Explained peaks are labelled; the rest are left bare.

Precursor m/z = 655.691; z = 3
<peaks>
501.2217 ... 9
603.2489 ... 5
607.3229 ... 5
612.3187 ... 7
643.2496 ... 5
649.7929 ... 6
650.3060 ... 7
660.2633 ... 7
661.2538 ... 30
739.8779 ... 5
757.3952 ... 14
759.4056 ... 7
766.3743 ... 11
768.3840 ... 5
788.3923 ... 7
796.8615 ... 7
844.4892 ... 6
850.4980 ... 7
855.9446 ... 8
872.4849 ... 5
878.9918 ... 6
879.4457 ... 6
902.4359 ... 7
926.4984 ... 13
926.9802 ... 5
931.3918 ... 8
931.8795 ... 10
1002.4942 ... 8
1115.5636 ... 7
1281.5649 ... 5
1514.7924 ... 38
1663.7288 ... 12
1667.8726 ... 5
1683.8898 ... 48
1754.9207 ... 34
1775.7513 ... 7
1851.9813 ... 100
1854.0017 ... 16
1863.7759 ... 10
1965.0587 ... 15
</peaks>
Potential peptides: no confident match
Neutral mass: 1964.051 Da

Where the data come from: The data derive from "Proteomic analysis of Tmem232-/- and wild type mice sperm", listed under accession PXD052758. The biological source of the sample is Mus musculus. Sample details: material: sperm from caudal epididymis; time: 8 weeks old; multiplexed genotypes: Tmem232 knockout and wild type. Digest: trypsin. Mass spectrometer used: timsTOF Pro. Fragment m/z values are singly charged equivalents where a charge could be assigned, and as recorded otherwise.